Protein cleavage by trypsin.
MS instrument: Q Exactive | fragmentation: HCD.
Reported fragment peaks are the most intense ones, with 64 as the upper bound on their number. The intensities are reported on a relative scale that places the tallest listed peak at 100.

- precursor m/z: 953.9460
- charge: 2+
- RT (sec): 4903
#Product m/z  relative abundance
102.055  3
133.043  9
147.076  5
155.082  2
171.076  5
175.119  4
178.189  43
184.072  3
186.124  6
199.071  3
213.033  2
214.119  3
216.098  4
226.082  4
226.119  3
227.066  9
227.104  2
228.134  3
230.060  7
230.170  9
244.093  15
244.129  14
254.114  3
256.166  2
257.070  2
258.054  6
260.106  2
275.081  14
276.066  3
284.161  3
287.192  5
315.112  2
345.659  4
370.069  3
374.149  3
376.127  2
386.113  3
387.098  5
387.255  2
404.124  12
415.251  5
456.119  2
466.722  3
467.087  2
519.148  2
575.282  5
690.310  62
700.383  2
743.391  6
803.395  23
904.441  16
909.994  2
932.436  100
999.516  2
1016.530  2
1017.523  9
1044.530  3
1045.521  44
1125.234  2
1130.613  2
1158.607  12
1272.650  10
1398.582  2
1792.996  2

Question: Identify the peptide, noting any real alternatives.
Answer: {"[TMT6plex]-GQC[Carbamidomethyl]DLELINVC[Carbamidomethyl]NEN": "very strong"}

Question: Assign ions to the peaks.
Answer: b1 +[TMT6plex]-G = 287.192 | b2 +Q = 415.251 | b3 +C[Carbamidomethyl] = 575.282 | b4 +D = 690.310 | b5 +L = 803.395 | b6 +E = 932.436 | b7 +L = 1045.521 | b8 +I = 1158.607 | b9 +N = 1272.650 | y2-H2O = 244.093 | y4-NH3 = 519.148 | a2 = 387.255 | a6 = 904.441 | a7 = 1017.523 | a8 = 1130.613 | int. NV-CO = 186.124 | int. NV = 214.119 | int. IN = 228.134 | int. VC[Carbamidomethyl] = 260.106 | int. C[Carbamidomethyl]N = 275.081 | int. C[Carbamidomethyl]D = 276.066 | int. NVC[Carbamidomethyl] = 374.149 | int. QC[Carbamidomethyl]D = 404.124 | immonium E = 102.055 | immonium C(cam) = 133.043 | cleaved tag = 230.170